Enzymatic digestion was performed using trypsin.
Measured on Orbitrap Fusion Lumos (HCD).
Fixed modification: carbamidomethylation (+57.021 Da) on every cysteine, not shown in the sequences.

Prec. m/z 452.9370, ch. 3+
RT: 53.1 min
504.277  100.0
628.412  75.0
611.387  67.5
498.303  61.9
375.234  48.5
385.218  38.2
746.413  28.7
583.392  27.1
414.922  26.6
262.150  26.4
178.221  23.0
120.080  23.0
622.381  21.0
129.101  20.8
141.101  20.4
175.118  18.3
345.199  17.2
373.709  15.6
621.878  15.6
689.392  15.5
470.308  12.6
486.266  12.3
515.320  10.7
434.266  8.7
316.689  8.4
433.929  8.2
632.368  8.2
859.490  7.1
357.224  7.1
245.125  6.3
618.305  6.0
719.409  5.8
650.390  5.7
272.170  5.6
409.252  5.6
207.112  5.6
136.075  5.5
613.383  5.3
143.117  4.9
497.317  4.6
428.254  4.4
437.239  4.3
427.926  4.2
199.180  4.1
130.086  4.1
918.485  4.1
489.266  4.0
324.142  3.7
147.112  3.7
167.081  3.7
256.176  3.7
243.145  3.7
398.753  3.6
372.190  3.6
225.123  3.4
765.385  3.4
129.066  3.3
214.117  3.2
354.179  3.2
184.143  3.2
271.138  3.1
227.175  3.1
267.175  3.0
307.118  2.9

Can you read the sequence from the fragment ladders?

Precursor at m/z 452.9370 and 3+, hence neutral mass 1355.789 Da.

y ladder as read from the C-terminus, with water plus a proton (19.018) as the base:
y1 175.118: +156.100 = R
y2 262.150: +87.032 = S
y3 375.234: +113.084 = L/I
y4 504.277: +129.043 = E
y? 746.413: +242.136 = possibly E + L/I, or K + N
y? 859.490: +113.077 = L/I
The whole peptide (MH+) lies 497.31 above the last y ion, matching an unresolved gap

For the b series, read from the N-terminus and start from a proton (1.007):
b2 256.176: +255.169 = possibly R + V
b3 385.218: +129.042 = E
b4 498.303: +113.085 = L/I
b5 611.387: +113.084 = L/I

Partial sequence: <255.169>ELL<242.136>ELSR. Leu and Ile weigh the same, so both are written L.

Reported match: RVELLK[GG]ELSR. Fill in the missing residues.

255.169 Da is RV, whose residues add up to 255.170.
242.136 Da is K[GG], whose residues add up to 242.138.
The whole peptide comes to 1355.788 Da, against 1355.789 measured.

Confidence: 99%
Peak annotations:
ion	m/z
y1	175.118
y2	262.150
y3	375.234
y4	504.277
y5	746.413
y5^2	373.709
y6	859.490
b2	256.176
b3	385.218
b4	498.303
b5	611.387
y2-NH3	245.125
y4-H2O	486.266
b2-NH3^2	120.080
a3	357.224
a4	470.308
a5	583.392
int. LL-CO	199.180
int. LL	227.175